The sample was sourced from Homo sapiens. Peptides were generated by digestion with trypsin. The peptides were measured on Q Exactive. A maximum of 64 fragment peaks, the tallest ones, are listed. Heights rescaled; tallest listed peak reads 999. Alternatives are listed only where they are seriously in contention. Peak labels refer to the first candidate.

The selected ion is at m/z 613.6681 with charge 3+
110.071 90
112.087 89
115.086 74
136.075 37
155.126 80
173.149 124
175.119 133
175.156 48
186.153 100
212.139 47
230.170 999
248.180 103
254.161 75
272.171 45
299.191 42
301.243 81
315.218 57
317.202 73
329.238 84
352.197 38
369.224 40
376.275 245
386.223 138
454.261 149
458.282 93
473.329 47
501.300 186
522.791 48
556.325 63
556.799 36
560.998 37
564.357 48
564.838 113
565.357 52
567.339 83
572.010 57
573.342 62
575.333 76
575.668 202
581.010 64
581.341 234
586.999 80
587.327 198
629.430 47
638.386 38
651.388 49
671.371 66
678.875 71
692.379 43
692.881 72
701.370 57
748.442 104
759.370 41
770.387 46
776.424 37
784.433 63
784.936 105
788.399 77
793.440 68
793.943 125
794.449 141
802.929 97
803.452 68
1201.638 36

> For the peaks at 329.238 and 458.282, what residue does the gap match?
gap=129.044; residue=glutamate (E); residue mass=129.043

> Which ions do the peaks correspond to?
112.087	immonium R-NH3
230.170	intact tag
301.243	a1
315.218	y3(2+)
329.238	b1
376.275	y1
458.282	b2
556.799	b8-H3PO4(2+)
581.010	precursor-H3PO4(3+)
587.327	b3
629.430	y3
701.370	b4
770.387	b5-H2O
788.399	b5

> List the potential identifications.
(+229.16)-VEENSVRS(+79.97)PRK(+229.16)
Confidence in the match: 0.98

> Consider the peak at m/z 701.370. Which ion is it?
m/z 701.370 corresponds to b4, i.e. the first 4 residues (VEEN), charge 1+.

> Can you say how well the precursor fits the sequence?
The deviation from the calculated m/z of 613.6678 is +0.4 ppm.

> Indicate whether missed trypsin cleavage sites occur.
Yes; the enzyme missed 2, after R7 and R10.

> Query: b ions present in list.
b1, b2, b3, b4 and b5.